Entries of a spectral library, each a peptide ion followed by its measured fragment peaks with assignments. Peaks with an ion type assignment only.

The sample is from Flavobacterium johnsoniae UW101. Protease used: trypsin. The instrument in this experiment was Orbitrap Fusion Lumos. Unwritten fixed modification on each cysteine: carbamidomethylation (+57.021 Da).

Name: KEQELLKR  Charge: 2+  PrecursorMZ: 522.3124
{101.107, 653} a1, {158.092, 275} y1-NH3, {175.118, 3728} y1
{240.133, 1961} b2-H2O, {241.118, 870} b2-NH3, {258.107, 453} int. EQ
{258.143, 749} b2, {303.213, 569} y2, {384.740, 467} y6-H2O(2+)
{385.233, 450} y6-NH3(2+), {386.204, 427} b3, {416.297, 1197} y3
{449.260, 953} y7-H2O(2+), {458.267, 525} y7(2+), {513.307, 831} p-H2O(2+)
{513.799, 5009} p-NH3(2+), {529.380, 2185} y4, {628.326, 429} b5
{658.422, 2437} y5, {741.408, 643} b6, {768.468, 462} y6-H2O
{769.455, 1153} y6-NH3, {786.480, 9301} y6, {897.512, 754} y7-H2O
{898.503, 645} y7-NH3, {915.521, 9999} y7
Estimated confidence: very high

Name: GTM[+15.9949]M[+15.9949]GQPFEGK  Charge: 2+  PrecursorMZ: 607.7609
{129.102, 3159} y1-H2O, {130.086, 1278} y1-NH3, {147.112, 1819} y1
{186.123, 1075} y2-H2O, {204.134, 5190} y2, {315.166, 2463} y3-H2O
{333.177, 3340} y3, {453.144, 1090} b4, {575.761, 1151} p-CH4SO(2+)
{577.297, 9999} y5, {620.216, 1714} b6-H2O, {762.377, 4211} y7
{909.415, 1495} y8
Estimated confidence: very high

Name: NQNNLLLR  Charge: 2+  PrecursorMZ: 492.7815
{101.070, 215} immonium Q, {112.087, 190} immonium R-NH3, {158.092, 308} y1-NH3
{175.118, 4047} y1, {225.098, 377} b2-H2O, {226.081, 3308} b2-NH3
{227.175, 198} int. LL, {229.093, 289} int. NN, {243.108, 2123} b2
{271.176, 527} y2-NH3, {288.202, 5327} y2, {340.124, 720} b3-NH3
{342.176, 646} int. NNL, {357.150, 294} b3, {384.260, 274} y3-NH3
{401.286, 4443} y3, {454.165, 269} b4-NH3, {455.260, 384} int. NNLL
{514.369, 2219} y4, {611.386, 556} y5-NH3, {628.411, 3842} y5
{725.427, 1365} y6-NH3, {742.453, 9999} y6, {853.485, 1406} y7-NH3
{870.511, 601} y7
Estimated confidence: very high

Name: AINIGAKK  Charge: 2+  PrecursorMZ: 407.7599
{87.055, 320} immonium N, {129.102, 3820} y1-H2O, {130.086, 300} y1-NH3
{147.112, 724} y1, {157.133, 9999} a2, {185.128, 1820} b2
{200.139, 1952} int. AK, {228.134, 1528} int. IN, {242.149, 107} int. IGA
{257.160, 665} int. GAK, {257.197, 301} y2-H2O, {275.207, 1318} y2
{285.155, 926} int. NIG, {299.171, 1246} b3, {346.244, 461} y3
{356.192, 852} int. NIGA, {370.244, 212} int. IGAK, {372.241, 238} y7(2+)
{385.255, 193} y4-H2O, {403.265, 3337} y4, {516.349, 1655} y5
{613.365, 1571} y6-NH3, {630.391, 5908} y6, {743.476, 247} y7
Estimated confidence: very high